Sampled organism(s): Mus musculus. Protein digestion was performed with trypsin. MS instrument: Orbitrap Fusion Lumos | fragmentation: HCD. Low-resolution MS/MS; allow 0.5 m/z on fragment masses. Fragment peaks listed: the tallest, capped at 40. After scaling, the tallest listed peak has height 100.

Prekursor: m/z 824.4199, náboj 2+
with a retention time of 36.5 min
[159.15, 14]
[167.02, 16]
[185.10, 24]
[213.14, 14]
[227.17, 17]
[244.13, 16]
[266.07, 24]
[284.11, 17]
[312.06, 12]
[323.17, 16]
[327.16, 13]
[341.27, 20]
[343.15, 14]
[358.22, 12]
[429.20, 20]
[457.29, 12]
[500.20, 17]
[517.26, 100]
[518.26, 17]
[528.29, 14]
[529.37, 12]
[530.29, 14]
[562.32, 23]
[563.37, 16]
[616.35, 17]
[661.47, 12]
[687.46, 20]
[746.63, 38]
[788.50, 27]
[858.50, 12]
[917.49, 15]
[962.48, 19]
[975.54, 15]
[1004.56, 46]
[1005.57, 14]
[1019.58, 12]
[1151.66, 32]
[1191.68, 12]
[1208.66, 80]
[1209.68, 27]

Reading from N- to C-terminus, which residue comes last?
It is arginine (R).

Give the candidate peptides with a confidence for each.
[+43.0058]-LPSVGFSETAVPGSTR - 90%

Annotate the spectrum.
517.26: y5
1208.66: y12
1004.56: y10
746.63: y15++
1151.66: y11
788.50: y8
1209.68: y12 iso1
341.27: b3
687.46: y7
616.35: y6
518.26: y5 iso1
323.17: b3-H2O
917.49: y9
1005.57: y10 iso1
1191.68: y12-NH3